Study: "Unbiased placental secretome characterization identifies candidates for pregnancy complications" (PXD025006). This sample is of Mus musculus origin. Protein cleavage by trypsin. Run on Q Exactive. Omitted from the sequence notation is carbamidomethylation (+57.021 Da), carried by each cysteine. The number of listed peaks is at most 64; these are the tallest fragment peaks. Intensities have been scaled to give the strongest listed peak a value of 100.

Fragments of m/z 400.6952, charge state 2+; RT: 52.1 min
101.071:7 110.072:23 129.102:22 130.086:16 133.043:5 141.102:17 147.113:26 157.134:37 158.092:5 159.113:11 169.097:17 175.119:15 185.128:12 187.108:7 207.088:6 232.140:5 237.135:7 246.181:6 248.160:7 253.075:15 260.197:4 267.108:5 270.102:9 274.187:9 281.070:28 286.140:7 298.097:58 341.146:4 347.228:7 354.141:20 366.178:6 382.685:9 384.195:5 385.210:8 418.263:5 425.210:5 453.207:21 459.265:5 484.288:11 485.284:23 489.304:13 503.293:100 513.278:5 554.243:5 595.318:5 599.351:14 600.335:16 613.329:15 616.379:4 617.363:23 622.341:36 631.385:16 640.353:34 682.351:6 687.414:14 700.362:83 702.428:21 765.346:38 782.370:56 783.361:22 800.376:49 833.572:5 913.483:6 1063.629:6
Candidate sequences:
1. CHTGLGR	90%
Modified residues: only the fixed ones
Formula: C31H53N13O10S
Mass error: -0.1 ppm
Neutral mass: 799.376 Da
Order not shown by the fragments: T3-L5
Matched peaks: imm. H (110.072); a1 (133.043); y1-NH3 (158.092); y1 (175.119); y2 (232.140); a2 (270.102); b2 (298.097); y5-H2O (485.284); y5 (503.293); y6-H2O (622.341); y6 (640.353)